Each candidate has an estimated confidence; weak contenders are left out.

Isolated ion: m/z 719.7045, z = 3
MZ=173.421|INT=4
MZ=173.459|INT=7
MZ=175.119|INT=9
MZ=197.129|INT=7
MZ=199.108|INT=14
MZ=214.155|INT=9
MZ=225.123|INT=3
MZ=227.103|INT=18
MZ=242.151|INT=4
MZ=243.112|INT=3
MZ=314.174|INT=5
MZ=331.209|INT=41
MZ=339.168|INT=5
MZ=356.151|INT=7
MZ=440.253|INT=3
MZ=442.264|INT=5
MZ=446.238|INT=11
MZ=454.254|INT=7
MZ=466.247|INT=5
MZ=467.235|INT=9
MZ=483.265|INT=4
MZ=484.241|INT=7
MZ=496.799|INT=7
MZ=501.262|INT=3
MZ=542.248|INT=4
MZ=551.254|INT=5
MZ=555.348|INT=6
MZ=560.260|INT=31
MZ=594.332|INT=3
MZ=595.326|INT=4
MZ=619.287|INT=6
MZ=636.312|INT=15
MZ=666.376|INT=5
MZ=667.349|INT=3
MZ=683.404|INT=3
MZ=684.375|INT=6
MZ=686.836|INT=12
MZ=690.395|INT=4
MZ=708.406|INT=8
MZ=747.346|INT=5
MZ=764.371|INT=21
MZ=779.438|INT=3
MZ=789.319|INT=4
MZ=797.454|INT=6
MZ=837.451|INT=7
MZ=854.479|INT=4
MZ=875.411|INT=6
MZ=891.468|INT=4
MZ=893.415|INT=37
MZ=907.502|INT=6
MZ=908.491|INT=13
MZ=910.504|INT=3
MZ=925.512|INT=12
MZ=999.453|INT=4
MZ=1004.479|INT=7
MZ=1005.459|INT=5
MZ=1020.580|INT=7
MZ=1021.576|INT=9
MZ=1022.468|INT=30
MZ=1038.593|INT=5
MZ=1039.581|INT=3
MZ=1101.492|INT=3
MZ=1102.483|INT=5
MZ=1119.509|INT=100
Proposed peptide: QLNQKLEALPEEQW[+3.9949]DGVR (90%)
Modifications: oxidation to kynurenine on W14 | Molecular formula: C93H149N27O32 | Theoretical neutral mass: 2156.0862 Da | Precursor mass error: +2.5 ppm | Intensity explained: 77% | Cleavages seen: 11 of 17 | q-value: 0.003 | Species: Fusobacterium nucleatum
Annotated peaks: y1 at 175.12, int PE-CO at 199.11, a2 at 214.16, b2-NH3 at 225.12, int PE at 227.10, b2 at 242.15, int LEA at 314.17, y3 at 331.21, b3-NH3 at 339.17, int KLEA at 442.26, y4 at 446.24, b8-H2O 2+ at 454.25, b4-H2O at 466.25, y9-H2O 2+ at 551.25, y9 2+ at 560.26, b5-H2O at 594.33, b5-NH3 at 595.33, y5-NH3 at 619.29, y5 at 636.31, b6-NH3 at 708.41, y6-NH3 at 747.35, y6 at 764.37, b7-NH3 at 837.45, b7 at 854.48, y7-H2O at 875.41, y7 at 893.42, b8-H2O at 907.50, b8-NH3 at 908.49, b8 at 925.51, b9-H2O at 1020.58, b9-NH3 at 1021.58, y8 at 1022.47, b9 at 1038.59, y9-H2O at 1101.49, y9-NH3 at 1102.48, y9 at 1119.51

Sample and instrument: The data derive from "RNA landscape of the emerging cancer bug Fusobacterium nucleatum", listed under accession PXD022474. The biological material was derived from Fusobacterium nucleatum subsp. nucleatum ATCC 23726. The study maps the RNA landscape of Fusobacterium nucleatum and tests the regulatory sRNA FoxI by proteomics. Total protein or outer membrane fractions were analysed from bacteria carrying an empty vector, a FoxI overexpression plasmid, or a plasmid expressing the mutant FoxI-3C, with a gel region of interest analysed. Sample conditions: strain: ATCC 23726. Digested with trypsin. Instrument: Orbitrap Fusion, HCD.